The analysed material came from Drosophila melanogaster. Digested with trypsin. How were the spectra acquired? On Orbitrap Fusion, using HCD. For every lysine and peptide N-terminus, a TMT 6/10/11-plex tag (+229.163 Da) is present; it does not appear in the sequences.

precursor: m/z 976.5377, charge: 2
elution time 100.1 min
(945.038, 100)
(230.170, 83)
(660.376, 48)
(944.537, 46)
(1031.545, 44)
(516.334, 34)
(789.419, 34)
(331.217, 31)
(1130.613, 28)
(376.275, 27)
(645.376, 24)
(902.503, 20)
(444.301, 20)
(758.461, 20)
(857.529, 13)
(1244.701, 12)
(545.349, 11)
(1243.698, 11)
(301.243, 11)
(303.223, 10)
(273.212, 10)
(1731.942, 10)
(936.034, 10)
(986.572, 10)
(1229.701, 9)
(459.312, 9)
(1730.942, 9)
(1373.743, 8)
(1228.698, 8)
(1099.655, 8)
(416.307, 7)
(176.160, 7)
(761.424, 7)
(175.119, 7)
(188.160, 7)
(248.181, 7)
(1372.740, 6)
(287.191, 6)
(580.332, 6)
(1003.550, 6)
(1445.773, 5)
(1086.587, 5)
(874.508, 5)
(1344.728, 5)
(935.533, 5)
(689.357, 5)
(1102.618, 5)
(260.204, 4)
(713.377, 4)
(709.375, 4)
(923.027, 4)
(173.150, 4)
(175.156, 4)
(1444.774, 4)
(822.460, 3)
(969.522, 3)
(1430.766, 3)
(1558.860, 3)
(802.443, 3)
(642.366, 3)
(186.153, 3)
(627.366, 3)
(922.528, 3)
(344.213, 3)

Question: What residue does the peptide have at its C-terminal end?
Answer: Lysine [K].

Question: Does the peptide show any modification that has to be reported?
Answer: Yes, it bears oxidation on M12.

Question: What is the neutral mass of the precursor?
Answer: 1951.061 Da, i.e. (m/z − 1.00728) × 2.

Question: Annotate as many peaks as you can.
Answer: 230.170 -> cleaved tag; 303.223 -> a1; 331.217 -> b1; 376.275 -> y1; 416.307 -> a2; 444.301 -> b2; 459.312 -> y2-CH4SO; 516.334 -> y3-CH4SO; 545.349 -> b3; 580.332 -> y3; 642.366 -> b4-H2O; 645.376 -> y4-CH4SO; 660.376 -> b4; 709.375 -> y4; 758.461 -> y5-CH4SO; 761.424 -> a5; 789.419 -> b5; 822.460 -> y5; 857.529 -> y6-CH4SO; 874.508 -> a6; 902.503 -> b6; 944.537 -> prec-CH4SO²⁺; 945.038 -> prec-CH4SO²⁺ iso1; 986.572 -> y7-CH4SO; 1003.550 -> a7; 1031.545 -> b7; 1099.655 -> y8-CH4SO; 1102.618 -> a8; 1130.613 -> b8; 1228.698 -> y9-CH4SO; 1229.701 -> y9-CH4SO iso1; 1243.698 -> b9; 1244.701 -> b9 iso1; 1372.740 -> b10; 1373.743 -> b10 iso1; 1444.774 -> y11-CH4SO; 1445.773 -> y11-CH4SO iso1

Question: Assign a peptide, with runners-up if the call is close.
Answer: {"TLTDELEVIEGM[+15.9949]K": "secure, 99%"}